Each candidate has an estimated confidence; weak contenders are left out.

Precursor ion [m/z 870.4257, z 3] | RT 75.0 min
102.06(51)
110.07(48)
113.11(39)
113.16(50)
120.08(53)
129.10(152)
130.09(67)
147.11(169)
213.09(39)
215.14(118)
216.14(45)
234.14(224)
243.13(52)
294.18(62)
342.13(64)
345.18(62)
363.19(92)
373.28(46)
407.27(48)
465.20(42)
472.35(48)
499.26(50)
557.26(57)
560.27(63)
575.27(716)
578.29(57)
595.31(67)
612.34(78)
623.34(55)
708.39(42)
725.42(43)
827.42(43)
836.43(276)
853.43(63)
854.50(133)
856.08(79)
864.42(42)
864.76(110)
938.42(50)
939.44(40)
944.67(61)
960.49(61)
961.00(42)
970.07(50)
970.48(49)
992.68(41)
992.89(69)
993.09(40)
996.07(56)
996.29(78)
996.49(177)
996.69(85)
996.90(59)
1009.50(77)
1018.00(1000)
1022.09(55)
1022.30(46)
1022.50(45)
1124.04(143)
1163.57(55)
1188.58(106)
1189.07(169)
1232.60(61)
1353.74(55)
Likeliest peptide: TNRNSPNYRLINIDFTDPDESK, probability 90%
Molecular formula: C111H173N33O40
Theoretical neutral mass: 2608.2518 Da
Error: +1.3 ppm
Share of listed intensity explained: 59%
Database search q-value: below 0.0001
Taxon: Mus musculus
Precursor neutral mass: 2608.255 Da
Ion assignments: {"1018.00": "b17^2", "575.27": "y5", "836.43": "b14^2", "234.14": "y2", "147.11": "y1", "1189.07": "y20-NH3^2", "129.10": "y1-H2O", "1124.04": "b19^2", "864.76": "p-H2O^3 isotope", "363.19": "y3", "1009.50": "b17-NH3^2", "130.09": "y1-NH3", "342.13": "internal-PDE", "345.18": "y3-H2O", "960.49": "b16^2", "557.26": "y5-H2O", "120.08": "immonium F", "102.06": "immonium E", "970.48": "y16^2", "216.14": "y2-H2O", "864.42": "p-H2O^3", "213.09": "internal-DP"}

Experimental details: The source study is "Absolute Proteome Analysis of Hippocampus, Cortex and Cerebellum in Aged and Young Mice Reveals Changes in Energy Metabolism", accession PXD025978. The sample is from Mus musculus. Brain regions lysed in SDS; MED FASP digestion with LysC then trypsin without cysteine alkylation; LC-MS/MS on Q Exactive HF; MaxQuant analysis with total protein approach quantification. Recorded for this sample: strain: C57BL/10J; extract: SDS lysate, MED FASP LysC and trypsin digest. Protein digestion was performed with trypsin. The fragmentation method was HCD, and the measurements were made on Q Exactive HF.